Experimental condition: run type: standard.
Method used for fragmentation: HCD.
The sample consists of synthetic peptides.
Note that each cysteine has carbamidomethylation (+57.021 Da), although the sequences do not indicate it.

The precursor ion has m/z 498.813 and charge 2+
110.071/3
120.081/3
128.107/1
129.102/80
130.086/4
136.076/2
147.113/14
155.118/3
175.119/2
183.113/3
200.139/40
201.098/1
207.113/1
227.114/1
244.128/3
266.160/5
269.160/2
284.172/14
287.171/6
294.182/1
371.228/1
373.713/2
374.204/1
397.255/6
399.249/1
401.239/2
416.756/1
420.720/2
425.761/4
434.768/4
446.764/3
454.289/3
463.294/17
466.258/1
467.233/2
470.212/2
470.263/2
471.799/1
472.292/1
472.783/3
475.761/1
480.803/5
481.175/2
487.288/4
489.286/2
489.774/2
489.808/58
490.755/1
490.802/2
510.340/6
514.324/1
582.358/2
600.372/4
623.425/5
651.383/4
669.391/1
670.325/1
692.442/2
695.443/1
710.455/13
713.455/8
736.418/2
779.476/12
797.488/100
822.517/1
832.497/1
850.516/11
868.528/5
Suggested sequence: AKSSLLIHK (very strong)
Monoisotopic mass: 995.6128 Da | Bonds covered: 8 of 8
Interpreted peaks:
797.488,y7
129.102,y1-H2O
489.808,precursor-H2O++
200.139,b2
463.294,y8++
284.172,y2
147.113,y1
710.455,y6
779.476,y7-H2O
850.516,b8
713.455,b7
510.340,y4
397.255,y3
287.171,b3
623.425,y5
266.160,y2-H2O
425.761,b8++
487.288,b5
600.372,b6
130.086,y1-NH3
454.289,y8-H2O++
183.113,b2-NH3
110.071,Imm-H
269.160,b3-H2O
401.239,internal SSLL
470.263,b5-NH3
582.358,b6-H2O
692.442,y6-H2O
822.517,a8
374.204,b4
832.497,b8-H2O
416.756,b8-H2O++
399.249,y7++
695.443,b7-H2O